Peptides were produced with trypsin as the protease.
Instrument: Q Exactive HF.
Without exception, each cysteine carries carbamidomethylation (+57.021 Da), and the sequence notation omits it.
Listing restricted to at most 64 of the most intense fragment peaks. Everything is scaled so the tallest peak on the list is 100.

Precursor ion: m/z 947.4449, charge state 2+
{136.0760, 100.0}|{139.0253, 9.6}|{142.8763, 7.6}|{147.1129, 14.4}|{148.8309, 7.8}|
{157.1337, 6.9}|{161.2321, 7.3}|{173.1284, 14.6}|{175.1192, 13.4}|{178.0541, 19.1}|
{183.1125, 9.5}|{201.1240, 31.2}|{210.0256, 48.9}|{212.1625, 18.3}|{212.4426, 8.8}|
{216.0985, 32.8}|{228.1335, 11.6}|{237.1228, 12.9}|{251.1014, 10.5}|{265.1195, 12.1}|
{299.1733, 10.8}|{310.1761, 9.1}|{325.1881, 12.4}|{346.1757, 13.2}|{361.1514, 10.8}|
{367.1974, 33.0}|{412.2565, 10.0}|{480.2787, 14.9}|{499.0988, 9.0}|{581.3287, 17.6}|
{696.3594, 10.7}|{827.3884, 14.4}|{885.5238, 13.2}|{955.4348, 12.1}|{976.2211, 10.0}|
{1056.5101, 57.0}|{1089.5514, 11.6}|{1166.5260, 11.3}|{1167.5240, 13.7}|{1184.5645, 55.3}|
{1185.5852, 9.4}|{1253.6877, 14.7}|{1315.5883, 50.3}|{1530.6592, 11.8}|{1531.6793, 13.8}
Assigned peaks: {"147.1129": "y1", "310.1761": "y2", "367.1974": "y3", "480.2787": "y4", "581.3287": "y5", "696.3594": "y6", "827.3884": "y7", "1056.5101": "y9", "1184.5645": "y10", "1315.5883": "y11", "201.1240": "b2", "1167.5240": "y10-NH3", "183.1125": "b2-H2O", "346.1757": "b3-H2O", "173.1284": "a2", "216.0985": "int(SQ)", "237.1228": "int(TY-CO)", "251.1014": "int(YS)", "265.1195": "int(TY)", "361.1514": "int(MQT)", "136.0760": "immonium Y"}
Assignment: VTYSQMQTQMDTLGYK, 0.99
Modified residues: none; Monoisotopic mass: 1892.8648 Da; Error: +5.5 ppm; Explained intensity: 63%; Observed mass: 1892.875 Da; Residues the ladder does not order: V1-T2, Y3-Q5, T8-Q9